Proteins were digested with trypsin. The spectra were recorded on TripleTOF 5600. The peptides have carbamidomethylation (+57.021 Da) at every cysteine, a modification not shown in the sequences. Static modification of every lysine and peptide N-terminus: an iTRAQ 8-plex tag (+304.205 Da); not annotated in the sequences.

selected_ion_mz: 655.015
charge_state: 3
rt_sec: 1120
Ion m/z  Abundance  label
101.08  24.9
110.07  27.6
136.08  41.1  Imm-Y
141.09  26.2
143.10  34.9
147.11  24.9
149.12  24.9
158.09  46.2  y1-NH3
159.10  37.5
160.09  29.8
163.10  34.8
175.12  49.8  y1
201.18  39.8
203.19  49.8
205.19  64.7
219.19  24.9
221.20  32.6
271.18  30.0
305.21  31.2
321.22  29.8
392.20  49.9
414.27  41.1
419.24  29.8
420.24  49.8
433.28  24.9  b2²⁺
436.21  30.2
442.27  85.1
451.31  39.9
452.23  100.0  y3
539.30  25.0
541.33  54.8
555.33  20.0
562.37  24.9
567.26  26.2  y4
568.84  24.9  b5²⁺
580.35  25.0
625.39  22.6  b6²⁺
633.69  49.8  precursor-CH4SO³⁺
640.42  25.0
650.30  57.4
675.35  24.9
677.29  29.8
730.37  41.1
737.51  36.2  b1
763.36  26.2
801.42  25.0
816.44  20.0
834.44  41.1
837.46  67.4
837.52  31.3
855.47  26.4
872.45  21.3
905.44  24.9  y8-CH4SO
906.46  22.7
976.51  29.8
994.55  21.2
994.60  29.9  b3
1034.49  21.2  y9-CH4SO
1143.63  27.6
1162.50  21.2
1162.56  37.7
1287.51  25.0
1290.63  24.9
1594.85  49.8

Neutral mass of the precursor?
Mass (neutral) 1962.023 Da, computed as (m/z − 1.00728) × 3.

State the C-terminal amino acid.
R, that is, arginine.

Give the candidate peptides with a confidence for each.
KQEAAIM[+15.9949]DYNR
Probability: 0.99
Alternative assignments: none found

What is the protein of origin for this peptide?
Laminin subunit gamma 1 (LAMC1, A0ABI7WDT1), residues 1533 to 1543.

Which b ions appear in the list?
b1, b2, b3, b5 and b6.

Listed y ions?
y1, y3 and y4.